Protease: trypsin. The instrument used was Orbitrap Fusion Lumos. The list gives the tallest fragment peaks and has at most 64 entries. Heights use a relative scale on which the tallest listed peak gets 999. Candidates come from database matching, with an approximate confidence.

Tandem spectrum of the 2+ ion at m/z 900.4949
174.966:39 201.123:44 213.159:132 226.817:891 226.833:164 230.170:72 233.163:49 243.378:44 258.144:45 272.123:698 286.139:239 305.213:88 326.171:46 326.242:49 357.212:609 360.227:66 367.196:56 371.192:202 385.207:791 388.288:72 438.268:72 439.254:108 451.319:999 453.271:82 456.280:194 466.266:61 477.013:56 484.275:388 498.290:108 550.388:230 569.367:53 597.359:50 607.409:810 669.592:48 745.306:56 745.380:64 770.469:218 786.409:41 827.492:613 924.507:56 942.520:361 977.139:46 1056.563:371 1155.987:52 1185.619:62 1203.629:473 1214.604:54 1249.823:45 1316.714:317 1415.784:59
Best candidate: VGDIVIFNDGYGVK[TMTpro], 99%
Molecular formula: C77[13C]7H131N17[15N]2O24
Cleavages seen: 11 of 13
Order not fixed by the main ion series: V1-D3
Fragment ions: y(1) = 451.319, y(3) = 607.409, b(4) = 385.207, b(3) = 272.123, y(5) = 827.492, a(4) = 357.212, y(8) = 1203.629, b(5) = 484.275, y(7) = 1056.563, y(6) = 942.520, y(9) = 1316.714, int(GDI) = 286.139, y(2) = 550.388, y(4) = 770.469, a(5) = 456.280, int(IV) = 213.159, intact tag = 305.213, int(VIF) = 360.227, y(8)-H2O = 1185.619, b(5)-H2O = 466.266, y(10) = 1415.784, y(6)-H2O = 924.507, b(4)-H2O = 367.196, a(6) = 569.367, b(6) = 597.359, int(IVI) = 326.242